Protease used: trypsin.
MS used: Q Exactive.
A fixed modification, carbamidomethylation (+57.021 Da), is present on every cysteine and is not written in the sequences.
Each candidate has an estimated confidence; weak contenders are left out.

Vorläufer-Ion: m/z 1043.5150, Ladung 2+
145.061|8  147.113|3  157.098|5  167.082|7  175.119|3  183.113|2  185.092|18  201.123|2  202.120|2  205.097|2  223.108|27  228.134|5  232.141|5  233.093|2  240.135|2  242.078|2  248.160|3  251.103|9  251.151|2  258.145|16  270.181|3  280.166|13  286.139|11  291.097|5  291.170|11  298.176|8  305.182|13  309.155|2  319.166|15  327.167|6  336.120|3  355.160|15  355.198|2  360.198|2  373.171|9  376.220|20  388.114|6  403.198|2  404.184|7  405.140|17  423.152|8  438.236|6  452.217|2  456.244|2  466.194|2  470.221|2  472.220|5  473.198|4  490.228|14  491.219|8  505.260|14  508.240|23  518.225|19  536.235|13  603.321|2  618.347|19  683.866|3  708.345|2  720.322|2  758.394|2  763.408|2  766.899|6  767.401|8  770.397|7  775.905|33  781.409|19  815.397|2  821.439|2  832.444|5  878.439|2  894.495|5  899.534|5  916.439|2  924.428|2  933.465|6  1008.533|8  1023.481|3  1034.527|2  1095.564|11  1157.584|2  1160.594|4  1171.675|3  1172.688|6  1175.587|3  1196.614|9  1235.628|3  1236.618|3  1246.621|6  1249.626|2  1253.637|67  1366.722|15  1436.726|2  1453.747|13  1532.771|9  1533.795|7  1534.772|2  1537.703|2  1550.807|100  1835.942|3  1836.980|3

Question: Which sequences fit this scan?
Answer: SYN[+0.9840]GLPSIGTSNLYLEAGTK (confidence 90%)

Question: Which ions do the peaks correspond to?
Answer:
| m/z | ion |
|---|---|
| 147.113 | y1 |
| 248.160 | y2 |
| 305.182 | y3 |
| 376.220 | y4 |
| 505.260 | y5 |
| 618.347 | y6 |
| 781.409 | y7 |
| 894.495 | y8 |
| 1008.533 | y9 |
| 1095.564 | y10 |
| 1196.614 | y11 |
| 1253.637 | y12 |
| 1366.722 | y13 |
| 683.866 | y13^2 |
| 1453.747 | y14 |
| 1550.807 | y15 |
| 775.905 | y15^2 |
| 832.444 | y16^2 |
| 1835.942 | y18 |
| 251.103 | b2 |
| 423.152 | b4 |
| 536.235 | b5 |
| 720.322 | b7 |
| 763.408 | y7-18 |
| 1235.628 | y12-18 |
| 1236.618 | y12-17 |
| 1436.726 | y14-17 |
| 1533.795 | y15-17 |
| 766.899 | y15-18^2 |
| 767.401 | y15-17^2 |
| 233.093 | b2-18 |
| 405.140 | b4-18 |
| 518.225 | b5-18 |
| 815.397 | b8-18 |
| 223.108 | a2 |
| 508.240 | a5 |
| 1034.527 | precursor-18^2 |
| 157.098 | internal PS-28 |
| 167.082 | internal PS-18 |
| 183.113 | internal SI-18 |
| 185.092 | internal PS |
| 201.123 | internal SI |
| 228.134 | internal NL |
| 240.135 | internal SIG-18 |
| 258.145 | internal SIG |
| 280.166 | internal LPS-18 |
| 286.139 | internal N[+0.9840]GL |
| 298.176 | internal LPS |
| 336.120 | internal YN[+0.9840]G |
| 355.198 | internal GLPS |
| 456.244 | internal PSIGT |

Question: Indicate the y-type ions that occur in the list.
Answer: y1, y2, y3, y4, y5, y6, y7, y8, y9, y10, y11, y12, y13, y14, y15, y16 and y18.

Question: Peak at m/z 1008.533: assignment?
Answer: m/z 1008.533 is assigned as y9, that is, the last 9 residues (NLYLEAGTK), charge 1+.

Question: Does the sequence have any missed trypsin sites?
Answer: Count: 0.